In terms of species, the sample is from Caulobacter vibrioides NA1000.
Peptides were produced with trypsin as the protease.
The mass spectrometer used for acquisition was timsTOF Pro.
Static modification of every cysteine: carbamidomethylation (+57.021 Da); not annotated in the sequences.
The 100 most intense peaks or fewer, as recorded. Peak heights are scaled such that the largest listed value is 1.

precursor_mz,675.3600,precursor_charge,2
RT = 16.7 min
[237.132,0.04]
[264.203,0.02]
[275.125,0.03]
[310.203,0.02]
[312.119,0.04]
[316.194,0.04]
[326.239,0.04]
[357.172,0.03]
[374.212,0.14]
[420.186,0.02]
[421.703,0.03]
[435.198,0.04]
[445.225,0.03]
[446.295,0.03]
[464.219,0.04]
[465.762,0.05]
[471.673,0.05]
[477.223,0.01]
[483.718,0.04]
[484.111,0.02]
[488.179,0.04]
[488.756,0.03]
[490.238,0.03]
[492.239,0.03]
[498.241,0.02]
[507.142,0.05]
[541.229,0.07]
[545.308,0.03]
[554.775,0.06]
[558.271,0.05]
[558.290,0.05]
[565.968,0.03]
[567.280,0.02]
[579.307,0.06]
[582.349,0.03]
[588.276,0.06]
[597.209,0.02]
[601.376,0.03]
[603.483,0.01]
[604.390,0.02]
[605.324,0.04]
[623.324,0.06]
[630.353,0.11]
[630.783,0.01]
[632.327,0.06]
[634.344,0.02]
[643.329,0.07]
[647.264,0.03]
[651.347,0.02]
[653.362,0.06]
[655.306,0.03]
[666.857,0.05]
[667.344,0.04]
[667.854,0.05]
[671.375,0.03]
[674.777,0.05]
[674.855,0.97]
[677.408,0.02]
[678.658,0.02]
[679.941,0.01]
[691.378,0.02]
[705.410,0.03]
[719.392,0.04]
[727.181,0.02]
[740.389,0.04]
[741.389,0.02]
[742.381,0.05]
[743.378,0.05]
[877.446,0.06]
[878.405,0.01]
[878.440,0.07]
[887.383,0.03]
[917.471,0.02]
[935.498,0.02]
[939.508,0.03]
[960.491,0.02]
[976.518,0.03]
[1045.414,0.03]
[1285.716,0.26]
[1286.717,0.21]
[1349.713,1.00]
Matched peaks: 490.24 = y4+; 740.39 = y6+; 877.45 = y7+; 976.52 = y8+; 488.76 = y8++; 545.31 = y9++; 374.21 = b3+; 579.31 = b10-H2O++; 666.86 = parent-NH3++; 1349.71 = parent+; 741.39 = y6+ isotope
Sequence: M(ox)IIVHHLNNSR (fairly confident, 90%)
Modified residues: oxidation on M1
Elemental formula: C57H96N20O16S
Error: +1.5 ppm
Cleavages seen: 5 of 10
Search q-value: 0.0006
Species: Caulobacter vibrioides
Residues whose order the peaks leave open: M1-I2, H6-L7, N8-R11